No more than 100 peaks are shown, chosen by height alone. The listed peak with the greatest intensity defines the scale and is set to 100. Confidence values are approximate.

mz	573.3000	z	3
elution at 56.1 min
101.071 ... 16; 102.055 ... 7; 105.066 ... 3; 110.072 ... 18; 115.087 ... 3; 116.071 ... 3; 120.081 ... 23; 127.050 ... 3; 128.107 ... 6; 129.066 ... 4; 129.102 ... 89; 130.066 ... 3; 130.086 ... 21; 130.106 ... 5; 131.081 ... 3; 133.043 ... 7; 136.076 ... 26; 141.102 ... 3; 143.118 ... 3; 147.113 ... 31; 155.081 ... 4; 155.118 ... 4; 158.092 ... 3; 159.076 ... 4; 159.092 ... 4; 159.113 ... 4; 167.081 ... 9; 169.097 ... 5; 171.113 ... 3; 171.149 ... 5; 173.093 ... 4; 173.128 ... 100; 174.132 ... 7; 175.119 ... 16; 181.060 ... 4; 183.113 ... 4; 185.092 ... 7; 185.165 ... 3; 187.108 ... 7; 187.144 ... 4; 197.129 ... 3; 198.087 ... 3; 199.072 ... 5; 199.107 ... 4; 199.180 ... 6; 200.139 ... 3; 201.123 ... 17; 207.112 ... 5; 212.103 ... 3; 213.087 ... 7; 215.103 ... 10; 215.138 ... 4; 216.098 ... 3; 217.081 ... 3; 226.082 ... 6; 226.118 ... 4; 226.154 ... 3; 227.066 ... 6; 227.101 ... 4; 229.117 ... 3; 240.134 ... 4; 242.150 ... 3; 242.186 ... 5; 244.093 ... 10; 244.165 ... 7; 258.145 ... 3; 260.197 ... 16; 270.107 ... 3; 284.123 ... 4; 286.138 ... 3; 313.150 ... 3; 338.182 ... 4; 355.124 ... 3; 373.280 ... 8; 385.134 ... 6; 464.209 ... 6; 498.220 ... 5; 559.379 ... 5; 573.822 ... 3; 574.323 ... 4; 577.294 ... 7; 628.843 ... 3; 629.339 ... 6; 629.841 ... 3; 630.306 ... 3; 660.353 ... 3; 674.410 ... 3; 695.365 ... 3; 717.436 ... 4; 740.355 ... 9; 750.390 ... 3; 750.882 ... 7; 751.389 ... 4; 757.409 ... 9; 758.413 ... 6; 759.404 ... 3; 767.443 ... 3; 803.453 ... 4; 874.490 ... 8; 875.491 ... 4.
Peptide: SLQDQGSKAEDSVLLK (prob. 90%)
Modifications: none; Error: -6.5 ppm; Explained intensity: 49%; Source protein: Protein Hook homolog 3 (HOOK3, Q86VS8); Residues: 530-545; Species: Homo sapiens; Measured neutral mass: 1716.878 Da; Order taken from the database: S1-L2, D4-K8, S12-V13
Peak identities:
- a2, 173.128
- y1-H2O, 129.102
- y1, 147.113
- y1-NH3, 130.086
- b2, 201.123
- immonium Q, 101.071
- y2, 260.197
- y8, 874.490
- y3, 373.280
- immonium E, 102.055
- a2 M+1, 174.132
- y14-NH3 2+, 750.882
- y12-NH3 2+, 629.339
- y1-H2O M+1, 130.106
- y5, 559.379
- y2-H2O, 242.186
- y7, 803.453
- y3 2+, 187.144
- b2-H2O, 183.113
- y14-NH3 2+ M+1, 751.389
- y8 M+1, 875.491
- y12-H2O 2+, 628.843
- y6, 674.410
- y12-NH3 2+ M+1, 629.841
- y13 2+, 695.365
- y14-H2O 2+, 750.390

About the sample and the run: The analysed material came from Homo sapiens. The study profiles proteomes of primary human endothelial cells and fibroblasts activated with interleukin 1-beta, fractionated into secreted, cytoplasmic and nuclear proteins, to define cell type-specific inflammatory signatures. This dataset holds the cytoplasmic fraction of untreated (control) normal human dermal fibroblasts, with biological and technical replicates. The sample: material: primary fibroblasts; treatment: untreated control; extract: cytoplasmic fraction; method: LC-MS/MS data-dependent, Q Exactive, label-free. Proteins were proteolysed with trypsin. The data were collected using HCD fragmentation.